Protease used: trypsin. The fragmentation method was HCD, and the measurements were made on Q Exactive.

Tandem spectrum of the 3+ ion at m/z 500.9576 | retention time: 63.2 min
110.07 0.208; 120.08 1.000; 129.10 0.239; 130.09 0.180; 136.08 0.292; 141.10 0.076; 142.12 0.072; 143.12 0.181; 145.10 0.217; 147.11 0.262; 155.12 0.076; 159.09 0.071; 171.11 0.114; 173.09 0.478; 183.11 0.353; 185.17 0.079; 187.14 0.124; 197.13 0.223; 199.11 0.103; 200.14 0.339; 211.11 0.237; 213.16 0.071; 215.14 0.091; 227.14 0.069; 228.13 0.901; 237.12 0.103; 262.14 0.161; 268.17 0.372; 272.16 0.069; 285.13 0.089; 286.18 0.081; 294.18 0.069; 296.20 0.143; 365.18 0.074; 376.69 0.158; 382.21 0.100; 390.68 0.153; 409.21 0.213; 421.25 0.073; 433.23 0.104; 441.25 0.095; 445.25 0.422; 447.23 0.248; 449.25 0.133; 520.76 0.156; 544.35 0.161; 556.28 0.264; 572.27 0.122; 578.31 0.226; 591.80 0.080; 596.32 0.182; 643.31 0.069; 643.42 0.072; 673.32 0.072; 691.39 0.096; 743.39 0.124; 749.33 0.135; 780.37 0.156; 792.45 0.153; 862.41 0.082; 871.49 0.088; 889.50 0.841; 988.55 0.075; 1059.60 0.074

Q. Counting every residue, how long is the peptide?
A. The peptide is 13 residues long.

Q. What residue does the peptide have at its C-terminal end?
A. Lysine, written K.

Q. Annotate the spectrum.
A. y1 (147.11) | y2 (294.18) | y3 (441.25) | y4 (578.31) | y5 (691.39) | y6 (792.45) | y7 (889.50) | y7(2+) (445.25) | y8 (988.55) | y9 (1059.60) | b2 (228.13) | y1-18 (129.10) | y1-17 (130.09) | y7-18 (871.49) | b2-17 (211.11) | a2 (200.14) | int(AV-28) (143.12) | int(TA-28) (145.10) | int(AV) (171.11) | int(TA) (173.09) | int(IT-28) (187.14) | int(VP) (197.13) | int(PT) (199.11) | int(IT) (215.14) | int(AVP) (268.17) | int(TAV) (272.16) | int(HF) (285.13) | int(ITA) (286.18) | int(PTLH) (449.25) | int(PTLHF) (596.32) | int(PTLHFF) (743.39) | immonium H (110.07) | immonium F (120.08)

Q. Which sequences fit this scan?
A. LNITAVPTLHFFK [0.99]

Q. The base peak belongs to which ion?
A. The ion at m/z 120.08 is immonium F, corresponding to the immonium ion of phenylalanine.

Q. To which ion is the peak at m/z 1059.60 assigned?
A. m/z 1059.60, ion y9, the last 9 residues (AVPTLHFFK), charge 1+.

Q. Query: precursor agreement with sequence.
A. We calculate m/z 500.9573, so the error is +0.6 ppm.